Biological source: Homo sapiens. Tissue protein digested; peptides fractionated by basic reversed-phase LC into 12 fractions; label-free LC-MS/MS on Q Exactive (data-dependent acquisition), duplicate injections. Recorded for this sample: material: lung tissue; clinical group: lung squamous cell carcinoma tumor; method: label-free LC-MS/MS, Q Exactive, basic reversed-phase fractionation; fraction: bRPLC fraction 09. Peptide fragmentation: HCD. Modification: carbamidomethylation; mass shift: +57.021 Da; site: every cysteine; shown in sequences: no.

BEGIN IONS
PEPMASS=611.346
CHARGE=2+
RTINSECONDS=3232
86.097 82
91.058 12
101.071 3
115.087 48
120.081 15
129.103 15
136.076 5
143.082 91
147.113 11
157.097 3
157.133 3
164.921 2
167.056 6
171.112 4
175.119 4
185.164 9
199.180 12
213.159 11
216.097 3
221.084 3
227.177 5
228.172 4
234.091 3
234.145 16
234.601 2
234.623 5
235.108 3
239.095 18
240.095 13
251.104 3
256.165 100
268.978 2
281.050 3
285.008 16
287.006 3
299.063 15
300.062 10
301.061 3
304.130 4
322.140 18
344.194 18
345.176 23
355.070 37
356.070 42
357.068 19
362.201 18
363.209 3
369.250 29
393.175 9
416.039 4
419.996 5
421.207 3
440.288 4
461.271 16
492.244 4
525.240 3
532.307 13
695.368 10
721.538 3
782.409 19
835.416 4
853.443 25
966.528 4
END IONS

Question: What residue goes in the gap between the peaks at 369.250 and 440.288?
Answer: The difference is 71.038, which corresponds to alanine (A), residue mass 71.037.

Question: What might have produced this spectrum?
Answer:
* [Carbamyl]-VLLASYAVQSK	secure

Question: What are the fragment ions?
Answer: {"L/I immonium": 86.097, "Q immonium": 101.071, "a1": 115.087, "y1-H2O": 129.103, "Y immonium": 136.076, "b1": 143.082, "y1": 147.113, "int(AV)": 171.112, "int(LL-CO)": 199.180, "int(QS)": 216.097, "int(LL)": 227.177, "a2": 228.172, "y2": 234.145, "int(YA)": 235.108, "int(SY)": 251.104, "b2": 256.165, "int(ASY-H2O)": 304.130, "int(ASY)": 322.140, "y3-H2O": 344.194, "y3-NH3": 345.176, "y3": 362.201, "b3": 369.250, "int(ASYA)": 393.175, "int(SYAV)": 421.207, "b4": 440.288, "y4": 461.271, "y5": 532.307, "y6": 695.368, "y7": 782.409, "y8": 853.443, "y9": 966.528}

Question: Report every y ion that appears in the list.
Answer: y1, y2, y3, y4, y5, y6, y7, y8 and y9.

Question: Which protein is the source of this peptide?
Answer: Moesin (MSN, P26038), residues 123 to 133.

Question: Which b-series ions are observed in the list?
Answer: b1, b2, b3 and b4.

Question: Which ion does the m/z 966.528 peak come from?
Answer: mz=966.528; ion=y9; description=the last 9 residues (LASYAVQSK), charge 1+